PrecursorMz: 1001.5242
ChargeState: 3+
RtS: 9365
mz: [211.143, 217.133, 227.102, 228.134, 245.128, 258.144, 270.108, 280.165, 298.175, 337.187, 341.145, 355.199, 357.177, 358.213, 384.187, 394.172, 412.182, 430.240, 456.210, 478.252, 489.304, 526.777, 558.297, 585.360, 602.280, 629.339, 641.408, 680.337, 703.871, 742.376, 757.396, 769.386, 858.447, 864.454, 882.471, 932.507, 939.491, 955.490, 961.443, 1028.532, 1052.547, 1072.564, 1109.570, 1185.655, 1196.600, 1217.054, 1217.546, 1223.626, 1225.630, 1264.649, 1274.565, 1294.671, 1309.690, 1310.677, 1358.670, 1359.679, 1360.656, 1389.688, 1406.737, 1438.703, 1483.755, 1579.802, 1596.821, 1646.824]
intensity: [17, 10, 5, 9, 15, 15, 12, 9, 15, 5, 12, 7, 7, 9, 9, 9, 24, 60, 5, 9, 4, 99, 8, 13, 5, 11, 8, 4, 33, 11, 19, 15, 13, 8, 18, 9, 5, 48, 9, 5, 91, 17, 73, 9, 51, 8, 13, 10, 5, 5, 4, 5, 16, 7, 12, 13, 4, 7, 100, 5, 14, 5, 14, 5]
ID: GPDAAPFLLGLSTNELPLSGPPTGAAQPSAR (99%)
Modifications: none
Calculated monoisotopic mass: 3001.5509 Da
Precursor mass error: -0.0 ppm
Matched intensity: 80%
Protein match: Iron-sulfur cluster assembly factor IBA57, mitochondrial (Iba57, Q8CAK1)
Residues: 63-93
Peaks accounted for: 211.143 (LP internal); 217.133 (PF-CO internal); 245.128 (PF internal); 258.144 (GLS internal); 270.108 (b3); 280.165 (PLS-H2O internal); 298.175 (PLS internal); 341.145 (b4); 355.199 (PLSG internal); 357.177 (NEL internal); 358.213 (PFL internal); 384.187 (a5); 394.172 (b5-H2O); 412.182 (b5); 430.240 (y4); 478.252 (y10(2+)); 526.777 (y11(2+)); 558.297 (y5); 629.339 (y6); 703.871 (y15(2+)); 757.396 (y8); 769.386 (b8); 858.447 (y9); 864.454 (b9-H2O); 882.471 (b9); 939.491 (b10); 955.490 (y10); 1052.547 (y11); 1109.570 (y12); 1196.600 (y13); 1309.690 (y14); 1406.737 (y15); 1483.755 (b15); 1579.802 (b16-NH3); 1596.821 (b16)

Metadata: Organism(s): Mus musculus. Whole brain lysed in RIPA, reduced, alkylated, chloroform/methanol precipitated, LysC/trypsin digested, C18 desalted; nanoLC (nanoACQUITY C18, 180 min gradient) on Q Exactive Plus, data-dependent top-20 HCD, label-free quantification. The sample: material: whole brain; genotype: wild type (Grb2 fl/fl control). Proteolysis: trypsin. Which instrument and fragmentation? Q Exactive Plus and HCD.